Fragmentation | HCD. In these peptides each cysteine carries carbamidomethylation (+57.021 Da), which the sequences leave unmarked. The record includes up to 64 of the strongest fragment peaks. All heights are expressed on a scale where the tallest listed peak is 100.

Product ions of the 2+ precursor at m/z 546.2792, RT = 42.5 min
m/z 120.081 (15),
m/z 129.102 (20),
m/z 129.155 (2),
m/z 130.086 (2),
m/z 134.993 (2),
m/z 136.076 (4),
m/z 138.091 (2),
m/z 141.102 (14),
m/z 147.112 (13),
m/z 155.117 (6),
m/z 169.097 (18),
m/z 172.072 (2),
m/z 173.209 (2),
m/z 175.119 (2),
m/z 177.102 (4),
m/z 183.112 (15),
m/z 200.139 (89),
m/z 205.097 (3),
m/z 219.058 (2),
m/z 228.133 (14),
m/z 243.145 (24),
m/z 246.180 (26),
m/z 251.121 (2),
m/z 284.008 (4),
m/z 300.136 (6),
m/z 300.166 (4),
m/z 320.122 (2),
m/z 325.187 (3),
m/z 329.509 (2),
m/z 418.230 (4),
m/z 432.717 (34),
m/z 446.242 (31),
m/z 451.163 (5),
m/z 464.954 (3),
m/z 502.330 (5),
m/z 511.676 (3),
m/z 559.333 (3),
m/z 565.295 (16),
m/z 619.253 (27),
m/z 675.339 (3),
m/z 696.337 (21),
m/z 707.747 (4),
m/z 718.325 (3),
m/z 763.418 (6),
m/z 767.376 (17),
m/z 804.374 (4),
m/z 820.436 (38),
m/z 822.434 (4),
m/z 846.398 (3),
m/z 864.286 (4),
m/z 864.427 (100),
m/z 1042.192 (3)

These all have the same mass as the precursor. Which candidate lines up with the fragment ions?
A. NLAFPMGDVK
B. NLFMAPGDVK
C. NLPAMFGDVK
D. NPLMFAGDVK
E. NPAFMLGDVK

(C)
b and y ion matches: 8 for A, 7 for B, 10 for C, 6 for D and 4 for E.

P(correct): 99%
Fragment annotation:
120.081: imm. F
129.102: y1-H2O+
130.086: y1-NH3+
141.102: int(PA-CO)
147.112: y1+
169.097: int(PA)
177.102: int(FG-CO)
200.139: a2+
205.097: int(FG)
228.133: b2+
246.180: y2+
300.136: int(PAM)
320.122: int(FGD)
325.187: b3+
418.230: y4+
432.717: y8++
451.163: int(MFGD)
565.295: y5+
619.253: int(PAMFGD)
696.337: y6+
767.376: y7+
864.427: y8+